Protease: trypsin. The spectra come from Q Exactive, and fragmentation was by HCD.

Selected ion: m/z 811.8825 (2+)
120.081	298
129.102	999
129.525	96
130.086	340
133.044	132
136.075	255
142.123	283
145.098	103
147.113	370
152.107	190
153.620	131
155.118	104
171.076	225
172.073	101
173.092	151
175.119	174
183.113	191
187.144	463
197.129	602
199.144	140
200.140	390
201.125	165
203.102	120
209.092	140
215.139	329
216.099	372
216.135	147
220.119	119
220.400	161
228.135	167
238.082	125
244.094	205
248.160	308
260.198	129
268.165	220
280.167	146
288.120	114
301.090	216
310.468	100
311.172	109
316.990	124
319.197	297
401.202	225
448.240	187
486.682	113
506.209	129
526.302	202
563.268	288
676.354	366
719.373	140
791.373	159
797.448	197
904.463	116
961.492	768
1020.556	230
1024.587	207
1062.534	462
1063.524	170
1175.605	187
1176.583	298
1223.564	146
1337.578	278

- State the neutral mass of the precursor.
  In daltons, 1621.750, from (m/z − 1.00728) × 2.

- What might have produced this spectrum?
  {"LTADC[Carbamidomethyl]TGLDIDEATK": 0.99}

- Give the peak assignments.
  129.102: y1-H2O
130.086: y1-NH3
133.044: immonium C(cam)
145.098: internal TA-CO
147.113: y1
173.092: internal TA
187.144: a2
197.129: b2-H2O
215.139: b2
248.160: y2
268.165: b3-H2O
288.120: internal TAD
319.197: y3
401.202: b4
448.240: y4
563.268: y5
676.354: y6
791.373: y7
904.463: y8
961.492: y9
1062.534: y10
1337.578: y12

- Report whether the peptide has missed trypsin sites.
  No missed cleavages.